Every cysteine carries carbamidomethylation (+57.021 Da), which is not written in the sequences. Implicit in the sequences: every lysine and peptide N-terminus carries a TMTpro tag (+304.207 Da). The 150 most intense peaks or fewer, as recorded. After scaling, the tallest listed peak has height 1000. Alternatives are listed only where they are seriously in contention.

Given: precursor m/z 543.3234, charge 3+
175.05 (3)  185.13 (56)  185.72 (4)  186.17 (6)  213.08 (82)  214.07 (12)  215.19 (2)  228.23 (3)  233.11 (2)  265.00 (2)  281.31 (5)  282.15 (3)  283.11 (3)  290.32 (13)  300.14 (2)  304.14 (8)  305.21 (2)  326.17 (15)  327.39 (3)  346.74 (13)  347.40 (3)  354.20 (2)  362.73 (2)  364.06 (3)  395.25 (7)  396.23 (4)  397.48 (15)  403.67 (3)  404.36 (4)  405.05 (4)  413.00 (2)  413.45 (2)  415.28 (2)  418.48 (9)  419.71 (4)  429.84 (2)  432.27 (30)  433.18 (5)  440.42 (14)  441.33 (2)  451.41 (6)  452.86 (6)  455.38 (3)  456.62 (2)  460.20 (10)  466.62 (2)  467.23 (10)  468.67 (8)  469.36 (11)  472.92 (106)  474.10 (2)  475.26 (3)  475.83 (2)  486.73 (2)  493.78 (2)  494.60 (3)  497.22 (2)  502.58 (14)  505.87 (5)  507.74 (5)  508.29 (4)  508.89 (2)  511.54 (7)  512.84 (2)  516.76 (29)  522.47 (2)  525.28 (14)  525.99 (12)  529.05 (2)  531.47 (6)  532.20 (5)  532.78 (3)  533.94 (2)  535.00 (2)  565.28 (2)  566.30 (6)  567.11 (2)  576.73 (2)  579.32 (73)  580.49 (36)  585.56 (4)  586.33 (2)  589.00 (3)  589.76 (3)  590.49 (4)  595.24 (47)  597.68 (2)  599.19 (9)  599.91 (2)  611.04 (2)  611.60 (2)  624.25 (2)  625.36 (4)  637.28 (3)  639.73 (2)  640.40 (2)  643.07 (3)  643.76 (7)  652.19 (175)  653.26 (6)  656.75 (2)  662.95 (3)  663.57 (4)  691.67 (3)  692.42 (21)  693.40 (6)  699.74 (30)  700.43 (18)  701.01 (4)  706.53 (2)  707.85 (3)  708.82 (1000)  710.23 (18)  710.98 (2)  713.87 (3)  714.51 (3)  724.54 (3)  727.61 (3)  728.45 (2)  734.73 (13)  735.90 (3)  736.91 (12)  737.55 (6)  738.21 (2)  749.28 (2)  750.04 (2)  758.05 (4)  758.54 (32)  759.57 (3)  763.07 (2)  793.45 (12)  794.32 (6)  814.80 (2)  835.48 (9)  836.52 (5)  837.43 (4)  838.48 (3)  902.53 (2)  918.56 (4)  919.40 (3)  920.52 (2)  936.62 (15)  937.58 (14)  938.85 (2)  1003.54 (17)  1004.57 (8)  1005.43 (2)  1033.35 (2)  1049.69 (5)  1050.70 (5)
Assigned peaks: -
Possible sequences: no reliable match
Observed mass: 1626.948 Da

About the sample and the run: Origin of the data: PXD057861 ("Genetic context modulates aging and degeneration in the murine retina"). The analysed material came from Mus musculus. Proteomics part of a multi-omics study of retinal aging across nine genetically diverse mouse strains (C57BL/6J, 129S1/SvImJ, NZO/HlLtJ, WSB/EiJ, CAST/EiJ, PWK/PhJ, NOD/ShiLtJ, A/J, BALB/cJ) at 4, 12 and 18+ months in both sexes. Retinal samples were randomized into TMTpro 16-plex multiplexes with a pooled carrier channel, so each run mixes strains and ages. Sample details: material: retina; mixed conditions: nine mouse strains at 4, 12 and 18 months, both sexes, plus pooled carrier channel. Digested with trypsin. Peptides were fragmented with CID and the spectra were recorded on Orbitrap Eclipse. Fragments were measured at unit resolution, so match them within 0.5 m/z.